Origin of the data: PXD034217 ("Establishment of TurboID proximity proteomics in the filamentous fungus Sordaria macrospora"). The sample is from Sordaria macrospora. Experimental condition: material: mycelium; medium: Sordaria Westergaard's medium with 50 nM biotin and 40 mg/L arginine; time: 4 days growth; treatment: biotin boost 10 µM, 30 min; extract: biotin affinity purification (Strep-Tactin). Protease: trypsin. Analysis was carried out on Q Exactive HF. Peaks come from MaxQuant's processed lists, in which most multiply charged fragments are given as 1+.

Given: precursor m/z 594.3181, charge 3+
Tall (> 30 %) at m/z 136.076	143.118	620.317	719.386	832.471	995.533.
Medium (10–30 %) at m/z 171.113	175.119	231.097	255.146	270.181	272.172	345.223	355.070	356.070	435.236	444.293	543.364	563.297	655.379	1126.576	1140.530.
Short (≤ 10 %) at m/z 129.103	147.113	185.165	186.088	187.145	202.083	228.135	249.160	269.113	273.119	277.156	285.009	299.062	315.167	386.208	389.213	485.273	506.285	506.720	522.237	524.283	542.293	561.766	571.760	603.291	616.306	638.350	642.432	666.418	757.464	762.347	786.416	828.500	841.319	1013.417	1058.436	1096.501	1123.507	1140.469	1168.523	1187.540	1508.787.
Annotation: 175.119 (y1+), 272.172 (y2+), 435.236 (y3+), 563.297 (y4+), 620.317 (y5+), 719.386 (y6+), 832.471 (y7+), 995.533 (y8+), 1126.576 (y9+), 171.113 (b2+), 270.181 (b3+), 542.293 (b6+), 655.379 (b7+), 786.416 (b8+), 255.146 (y2-NH3+), 603.291 (y5-NH3+), 524.283 (b6-H2O+), 638.350 (b7-NH3+), 143.118 (a2+), 186.088 (internal-GQ), 202.083 (internal-SN), 228.135 (internal-NI), 249.160 (internal-YI-CO), 273.119 (internal-ASN), 277.156 (internal-YI), 315.167 (internal-SNI), 522.237 (internal-NIMY), 136.076 (imm(Y))
First choice: AVVASNIMYIVGQYPR - confident, 99%
Modifications: none
Theoretical neutral mass: 1779.9342 Da
Precursor mass error: -1.0 ppm
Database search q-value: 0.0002
Protein: Importin N-terminal domain-containing protein (SMACR_02502, A0A8S8ZG42)
Position in protein: 536-551
Taxon: Sordaria macrospora
Neutral mass: 1779.932 Da
Stretches of unproven order: A1-V2, A4-N6